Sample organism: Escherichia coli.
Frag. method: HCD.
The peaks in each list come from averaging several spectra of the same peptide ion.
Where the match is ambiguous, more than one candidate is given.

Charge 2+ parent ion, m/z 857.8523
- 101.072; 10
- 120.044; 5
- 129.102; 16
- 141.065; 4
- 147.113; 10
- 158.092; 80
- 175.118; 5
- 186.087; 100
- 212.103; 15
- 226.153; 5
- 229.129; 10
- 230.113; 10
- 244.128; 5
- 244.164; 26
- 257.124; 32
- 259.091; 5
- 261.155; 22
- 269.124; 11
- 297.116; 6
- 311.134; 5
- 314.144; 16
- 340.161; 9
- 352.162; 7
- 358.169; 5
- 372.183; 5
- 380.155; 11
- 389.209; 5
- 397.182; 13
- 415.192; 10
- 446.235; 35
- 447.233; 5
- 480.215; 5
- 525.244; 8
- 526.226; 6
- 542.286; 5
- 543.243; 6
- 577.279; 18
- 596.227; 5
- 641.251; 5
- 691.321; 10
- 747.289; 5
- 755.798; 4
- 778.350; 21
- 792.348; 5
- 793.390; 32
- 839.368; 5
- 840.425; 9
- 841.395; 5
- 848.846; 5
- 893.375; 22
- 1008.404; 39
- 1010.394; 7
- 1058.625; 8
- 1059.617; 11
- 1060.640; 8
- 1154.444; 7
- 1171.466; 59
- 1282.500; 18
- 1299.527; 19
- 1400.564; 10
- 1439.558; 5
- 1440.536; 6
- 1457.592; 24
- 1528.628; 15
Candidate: (+58.01)-GAAGTQYDDSNMGQNK
Confidence: 0.99
Other contenders: -
Calculated monoisotopic mass: 1713.6900 Da; Intensity explained: 64%; Source protein: Outer membrane protein TolC (tolC, P02930); Location: 290-305; Organism: Escherichia coli; Residues whose order the peaks leave open: G1-A2
Marked peaks:
186.087,internal-GQ
158.092,internal-GQ-CO
1171.466,y10
1008.404,y9
446.235,y4
1457.592,y13
893.375,y8
261.155,y2
778.350,y7
1299.527,y11
1282.500,y11-NH3
577.279,y5
129.102,y1-H2O
1528.628,y14
230.113,a3
147.113,y1
1400.564,y12
691.321,y6
101.072,imm Q
1154.444,y10-NH3
297.116,b4-H2O
526.226,b6-H2O
358.169,internal-AGTQ
848.846,p-H2O++
244.128,y2-NH3
372.183,y3-NH3
389.209,y3
447.233,y4 iso1